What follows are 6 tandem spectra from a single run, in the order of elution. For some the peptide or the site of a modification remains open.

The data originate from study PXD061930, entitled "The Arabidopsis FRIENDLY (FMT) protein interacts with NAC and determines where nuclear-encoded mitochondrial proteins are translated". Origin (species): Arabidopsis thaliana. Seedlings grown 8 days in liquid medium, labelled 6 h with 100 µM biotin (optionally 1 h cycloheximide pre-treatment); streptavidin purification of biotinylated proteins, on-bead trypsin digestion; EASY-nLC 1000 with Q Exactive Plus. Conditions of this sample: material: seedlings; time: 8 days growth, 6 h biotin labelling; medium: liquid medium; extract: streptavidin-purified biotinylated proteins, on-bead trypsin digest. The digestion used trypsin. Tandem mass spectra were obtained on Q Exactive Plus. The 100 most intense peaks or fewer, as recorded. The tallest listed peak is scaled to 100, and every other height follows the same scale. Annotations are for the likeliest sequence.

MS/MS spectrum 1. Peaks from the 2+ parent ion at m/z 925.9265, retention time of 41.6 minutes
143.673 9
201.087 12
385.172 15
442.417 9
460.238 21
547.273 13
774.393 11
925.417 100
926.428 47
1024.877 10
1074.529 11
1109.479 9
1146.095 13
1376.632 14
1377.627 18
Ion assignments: 460.238 is y4 | 547.273 is y5 +S | 774.393 is y7 +VQ | 1376.632 is y13 | 201.087 is b2 +AE | 385.172 is b4-H2O | 925.417 is precursor(2+) | 1377.627 is y13 13C
Proposed peptide: AETTASNTDANVQSPESK as its M+1 isotope, 90%
Bond coverage: 5 of 17 | Order not shown by the fragments: A1-E2, T3-A5, S6-N11, V12-Q13, P15-K18

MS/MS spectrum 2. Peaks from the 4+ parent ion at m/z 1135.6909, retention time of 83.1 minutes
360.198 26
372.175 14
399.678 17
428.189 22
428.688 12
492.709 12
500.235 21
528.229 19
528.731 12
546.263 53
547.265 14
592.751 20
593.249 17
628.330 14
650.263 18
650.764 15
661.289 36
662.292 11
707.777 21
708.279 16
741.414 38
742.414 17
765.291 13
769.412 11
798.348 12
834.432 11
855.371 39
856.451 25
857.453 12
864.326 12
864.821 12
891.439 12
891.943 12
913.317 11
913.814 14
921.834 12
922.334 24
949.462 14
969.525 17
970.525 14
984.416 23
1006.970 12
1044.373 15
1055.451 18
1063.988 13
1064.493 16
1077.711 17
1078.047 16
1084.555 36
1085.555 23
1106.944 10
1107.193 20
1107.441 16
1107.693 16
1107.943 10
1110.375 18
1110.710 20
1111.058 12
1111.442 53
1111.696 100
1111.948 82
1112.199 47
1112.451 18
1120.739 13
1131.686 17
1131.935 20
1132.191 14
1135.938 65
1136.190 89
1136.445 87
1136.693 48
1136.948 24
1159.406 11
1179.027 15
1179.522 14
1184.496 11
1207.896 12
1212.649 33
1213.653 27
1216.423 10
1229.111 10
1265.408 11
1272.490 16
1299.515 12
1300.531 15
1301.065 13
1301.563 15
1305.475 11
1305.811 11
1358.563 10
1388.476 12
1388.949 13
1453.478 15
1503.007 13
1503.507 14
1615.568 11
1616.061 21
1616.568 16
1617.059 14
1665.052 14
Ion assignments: 360.198 is y4 | 546.263 is y6 +GE | 661.289 is y7 +D | 798.348 is y8 +H | 399.678 is y8(2+) | 855.371 is y9 +G | 428.189 is y9(2+) | 984.416 is y10 +E | 492.709 is y10(2+) | 1055.451 is y11 +A | 528.229 is y11(2+) | 1184.496 is y12 +E | 592.751 is y12(2+) | 1299.515 is y13 +D | 650.263 is y13(2+) | 707.777 is y14(2+) +D | 765.291 is y15(2+) +D | 913.317 is y17(2+) +S[+79.9663]E | 372.175 is b3 +LEE | 500.235 is b4 +Q | 628.330 is b5 +K | 741.414 is b6 +I | 856.451 is b7 +D | 969.525 is b8 +L | 1084.555 is b9 +D | 1212.649 is b10 +K | 769.412 is b13(2+) +PEV | 891.439 is b15(2+) +ED | 1063.988 is b18(2+) +DDD | 864.326 is y17-H3PO4(2+) | 921.834 is y18-H3PO4(2+) | 1388.476 is y26-H3PO4(2+) | 1615.568 is y30-H3PO4(2+) | 428.688 is y9(2+) 13C | 528.731 is y11(2+) 13C | 547.265 is y6 13C | 593.249 is y12(2+) 13C | 650.764 is y13(2+) 13C | 662.292 is y7 13C | 708.279 is y14(2+) 13C | 742.414 is b6 13C | 857.453 is b7 13C | 864.821 is y17-H3PO4(2+) 13C | 891.943 is b15(2+) 13C | 913.814 is y17(2+) 13C | 922.334 is y18-H3PO4(2+) 13C | 970.525 is b8 13C | 1064.493 is b18(2+) 13C | 1085.555 is b9 13C | 1213.653 is b10 13C | 1616.061 is y30-H3PO4(2+) 13C | 1616.568 is y30-H3PO4(2+) 13C2 | 1617.059 is y30-H3PO4(2+) 13C3
Proposed peptide: LEEQKIDLDKPEVEDDDDNDEDDS[+79.9663]EDDDEAEGHDGEAGGR, 99%
Bond coverage: 23 of 39 | Order not shown by the fragments: L1-E3, P11-V13, E14-D15, N19-D23, S24-E25, G35-E36, A37-R40

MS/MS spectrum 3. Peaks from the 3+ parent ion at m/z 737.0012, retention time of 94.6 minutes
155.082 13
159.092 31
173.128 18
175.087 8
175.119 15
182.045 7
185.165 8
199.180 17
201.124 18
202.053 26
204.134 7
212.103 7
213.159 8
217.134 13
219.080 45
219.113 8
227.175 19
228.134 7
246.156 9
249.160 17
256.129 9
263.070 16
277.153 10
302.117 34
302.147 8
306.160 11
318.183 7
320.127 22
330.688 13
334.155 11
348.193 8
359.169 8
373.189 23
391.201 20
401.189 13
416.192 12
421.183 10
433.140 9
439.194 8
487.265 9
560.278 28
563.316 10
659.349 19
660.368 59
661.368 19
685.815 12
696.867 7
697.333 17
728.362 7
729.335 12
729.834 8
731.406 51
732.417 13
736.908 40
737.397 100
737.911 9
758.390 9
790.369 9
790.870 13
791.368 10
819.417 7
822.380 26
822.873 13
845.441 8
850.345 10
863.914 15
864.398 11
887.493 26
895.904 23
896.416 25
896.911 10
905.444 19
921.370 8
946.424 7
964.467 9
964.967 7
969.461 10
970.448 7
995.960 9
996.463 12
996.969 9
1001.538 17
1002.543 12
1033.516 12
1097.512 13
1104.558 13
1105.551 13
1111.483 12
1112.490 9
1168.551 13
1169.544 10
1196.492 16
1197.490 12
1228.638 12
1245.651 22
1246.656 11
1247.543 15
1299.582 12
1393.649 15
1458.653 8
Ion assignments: 969.461 is y8 | 1097.512 is y9 +Q | 1168.551 is y10 +A | 1299.582 is y11 +M | 685.815 is y12(2+) +A | 729.335 is y13(2+) +S | 822.380 is y14(2+) +W | 895.904 is y15(2+) +F | 995.960 is y17(2+) +TV | 219.080 is b2 +AM[+15.9949] | 320.127 is b3 +T | 864.398 is y7-H2O | 155.082 is b2-CH4SO | 256.129 is b3-CH4SO | 302.117 is b3-H2O | 401.189 is b4-H2O | 348.193 is TVF internal | 159.092 is imm W | 729.834 is y13(2+) 13C | 996.463 is y17(2+) 13C | 996.969 is y17(2+) 13C2 | 1169.544 is y10 13C
Proposed peptide: AM[+15.9949]TVFWSAMAQSM[+31.9898]TSRPMK, 60%; AM[+15.9949]TVFWSAMAQSMTSRPM[+31.9898]K, 30%
The site of the modification is ambiguous.

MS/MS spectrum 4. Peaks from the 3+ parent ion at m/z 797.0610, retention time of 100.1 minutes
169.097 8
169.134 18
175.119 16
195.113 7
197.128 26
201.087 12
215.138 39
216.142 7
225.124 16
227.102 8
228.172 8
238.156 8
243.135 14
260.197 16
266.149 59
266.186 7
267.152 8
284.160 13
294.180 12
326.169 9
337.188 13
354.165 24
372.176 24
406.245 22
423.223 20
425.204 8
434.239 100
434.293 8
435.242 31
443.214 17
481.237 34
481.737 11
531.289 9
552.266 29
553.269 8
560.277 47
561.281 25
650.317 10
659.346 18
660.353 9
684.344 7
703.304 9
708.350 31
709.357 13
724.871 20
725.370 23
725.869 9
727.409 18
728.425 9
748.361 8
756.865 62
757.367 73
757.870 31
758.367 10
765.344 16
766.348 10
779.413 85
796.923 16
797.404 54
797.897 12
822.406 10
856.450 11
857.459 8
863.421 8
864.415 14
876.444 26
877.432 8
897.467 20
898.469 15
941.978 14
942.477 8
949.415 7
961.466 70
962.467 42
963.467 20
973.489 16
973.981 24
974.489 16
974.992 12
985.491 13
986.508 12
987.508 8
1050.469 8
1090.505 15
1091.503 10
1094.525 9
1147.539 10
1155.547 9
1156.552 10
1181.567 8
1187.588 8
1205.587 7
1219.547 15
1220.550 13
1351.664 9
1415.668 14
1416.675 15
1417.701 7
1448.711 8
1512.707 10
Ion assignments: 260.197 is y2 +IK | 650.317 is y5 +M[+15.9949]NE | 765.344 is y6 +D | 864.415 is y7 +V | 961.466 is y8 +P | 481.237 is y8(2+) | 1090.505 is y9 +E | 1219.547 is y10 +E | 1415.668 is y12 +PV | 1512.707 is y13 +P | 756.865 is y13(2+) | 243.135 is b2 +EI | 372.176 is b3 +E | 443.214 is b4 +A | 708.350 is b7 +PPA | 876.444 is b9 +PA | 973.489 is b10 +P | 897.467 is y8-CH4SO | 1155.547 is y10-CH4SO | 1351.664 is y12-CH4SO | 724.871 is y13-CH4SO(2+) | 748.361 is y13-NH3(2+) | 225.124 is b2-H2O | 354.165 is b3-H2O | 425.204 is b4-H2O | 215.138 is a2 | 266.149 is APP internal | 294.180 is PPV internal | 326.169 is PVE internal | 337.188 is APPA internal | 423.223 is PPVE internal | 434.239 is PPAPA internal | 531.289 is PPAPAP internal | 552.266 is PPVEE internal | 216.142 is a2 13C | 267.152 is APP internal 13C | 435.242 is PPAPA internal 13C | 481.737 is y8(2+) 13C | 553.269 is PPVEE internal 13C | 709.357 is b7 13C | 725.370 is y13-CH4SO(2+) 13C | 725.869 is y13-CH4SO(2+) 13C2 | 757.367 is y13(2+) 13C | 757.870 is y13(2+) 13C2 | 758.367 is y13(2+) 13C3 | 766.348 is y6 13C | 898.469 is y8-CH4SO 13C | 962.467 is y8 13C | 963.467 is y8 13C2 | 974.489 is b10 13C | 1091.503 is y9 13C | 1156.552 is y10-CH4SO 13C | 1220.550 is y10 13C | 1416.675 is y12 13C
Proposed peptide: EIEAPPAPAPPVEEPVDM[+15.9949]NEIK as its M+1 isotope, 99%
Bond coverage: 13 of 21 | Order not shown by the fragments: E1-I2, P5-A7, P8-A9, P11-V12, M18-E20, I21-K22

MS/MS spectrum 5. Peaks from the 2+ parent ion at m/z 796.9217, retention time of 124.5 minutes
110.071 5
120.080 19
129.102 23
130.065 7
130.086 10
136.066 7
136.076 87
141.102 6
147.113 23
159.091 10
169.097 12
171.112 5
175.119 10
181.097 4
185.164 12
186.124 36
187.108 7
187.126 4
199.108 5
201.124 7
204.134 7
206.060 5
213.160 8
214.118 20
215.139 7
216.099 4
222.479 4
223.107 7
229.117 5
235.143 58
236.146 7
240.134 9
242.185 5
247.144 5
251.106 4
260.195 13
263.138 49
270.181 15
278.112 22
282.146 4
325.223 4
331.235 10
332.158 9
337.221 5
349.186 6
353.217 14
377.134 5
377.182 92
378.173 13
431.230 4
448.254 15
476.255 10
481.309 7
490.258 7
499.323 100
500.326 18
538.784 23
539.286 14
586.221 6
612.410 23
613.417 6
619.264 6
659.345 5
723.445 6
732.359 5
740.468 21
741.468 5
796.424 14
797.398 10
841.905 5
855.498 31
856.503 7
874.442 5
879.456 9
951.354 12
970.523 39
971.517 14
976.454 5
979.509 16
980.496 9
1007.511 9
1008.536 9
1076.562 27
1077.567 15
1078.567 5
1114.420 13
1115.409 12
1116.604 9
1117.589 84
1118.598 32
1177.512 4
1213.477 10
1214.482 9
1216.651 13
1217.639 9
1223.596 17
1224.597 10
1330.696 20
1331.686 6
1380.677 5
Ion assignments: 147.113 is y1 +K | 260.195 is y2 +L | 331.235 is y3 +A | 499.323 is y5 +PA | 612.410 is y6 +L | 740.468 is y7 +Q | 855.498 is y8 +N[+0.9840] | 970.523 is y9 +D | 1117.589 is y10 +F | 1216.651 is y11 +V | 1330.696 is y12 +N | 263.138 is b2 +VY | 377.182 is b3 +N | 476.255 is b4 +V | 129.102 is y1-H2O | 130.086 is y1-NH3 | 242.185 is y2-H2O | 723.445 is y7-NH3 | 235.143 is a2 | 349.186 is a3 | 448.254 is a4 | 141.102 is PA-CO internal | 169.097 is PA internal | 186.124 is NV-CO internal | 214.118 is NV internal | 240.134 is PAA internal | 247.144 is VF internal | 278.112 is YN internal | 353.217 is LPAA internal | 120.080 is imm F | 136.076 is imm Y | 187.126 is NV-CO internal 13C | 236.146 is a2 13C | 500.326 is y5 13C | 613.417 is y6 13C | 741.468 is y7 13C | 856.503 is y8 13C | 1118.598 is y10 13C
Proposed peptide: VYNVFDN[+0.9840]QLPAALK, 99%
Bond coverage: 11 of 13 | Order not shown by the fragments: V1-Y2, P10-A11

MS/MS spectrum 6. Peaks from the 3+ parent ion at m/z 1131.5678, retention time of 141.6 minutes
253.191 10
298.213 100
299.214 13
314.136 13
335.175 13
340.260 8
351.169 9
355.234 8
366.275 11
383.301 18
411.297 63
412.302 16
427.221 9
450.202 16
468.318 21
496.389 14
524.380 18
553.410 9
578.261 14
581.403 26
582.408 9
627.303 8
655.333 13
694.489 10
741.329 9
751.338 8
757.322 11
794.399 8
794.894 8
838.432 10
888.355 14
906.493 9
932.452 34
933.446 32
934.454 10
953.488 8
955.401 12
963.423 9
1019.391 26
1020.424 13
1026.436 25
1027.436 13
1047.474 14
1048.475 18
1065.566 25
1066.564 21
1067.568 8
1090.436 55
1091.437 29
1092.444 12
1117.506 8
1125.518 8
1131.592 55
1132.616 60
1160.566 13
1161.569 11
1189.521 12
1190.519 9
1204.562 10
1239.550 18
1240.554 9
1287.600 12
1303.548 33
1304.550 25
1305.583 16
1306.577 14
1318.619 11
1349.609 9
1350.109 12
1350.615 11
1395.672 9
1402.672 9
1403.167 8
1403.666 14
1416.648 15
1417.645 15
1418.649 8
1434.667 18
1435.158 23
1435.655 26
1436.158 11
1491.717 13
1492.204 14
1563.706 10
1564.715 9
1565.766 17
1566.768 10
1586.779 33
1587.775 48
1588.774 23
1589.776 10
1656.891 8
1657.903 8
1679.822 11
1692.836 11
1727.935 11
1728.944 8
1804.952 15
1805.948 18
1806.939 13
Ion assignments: 335.175 is y3 +MGK | 450.202 is y4 +D | 578.261 is y5 +Q | 741.329 is y6 +Y | 888.355 is y7 +M[+15.9949] | 1019.391 is y8 +M | 1090.436 is y9 +A | 1189.521 is y10 +V | 1303.548 is y11 +N | 1416.648 is y12 +I | 1563.706 is y13 +F | 1349.609 is y25(2+) | 1434.667 is y27(2+) +GL | 298.213 is b3 +ALL | 411.297 is b4 +L | 524.380 is b5 +L | 581.403 is b6 +G | 694.489 is b7 +L | 1656.891 is b17 | 1727.935 is b18 +A | 955.401 is y8-CH4SO | 1026.436 is y9-CH4SO | 1239.550 is y11-CH4SO | 383.301 is a4 | 496.389 is a5 | 553.410 is a6 | 340.260 is LLL internal | 299.214 is b3 13C | 412.302 is b4 13C | 582.408 is b6 13C | 1027.436 is y9-CH4SO 13C | 1091.437 is y9 13C | 1092.444 is y9 13C2 | 1190.519 is y10 13C | 1240.554 is y11-CH4SO 13C | 1304.550 is y11 13C | 1350.109 is y25(2+) 13C | 1350.615 is y25(2+) 13C2 | 1417.645 is y12 13C | 1418.649 is y12 13C2 | 1435.158 is y27(2+) 13C | 1435.655 is y27(2+) 13C2 | 1436.158 is y27(2+) 13C3 | 1564.715 is y13 13C | 1657.903 is b17 13C | 1728.944 is b18 13C
Proposed peptide: ALLLLGLSSGPDHPDVAATFINVAMM[+15.9949]YQDMGK as its M+1 isotope, 65%; ALLLLGLSSGPDHPDVAATFINVAM[+15.9949]MYQDMGK as its M+1 isotope, 20%; ALLLLGLSSGPDHPDVAATFINVAMMYQDM[+15.9949]GK as its M+1 isotope, 10%
The site of the modification is ambiguous.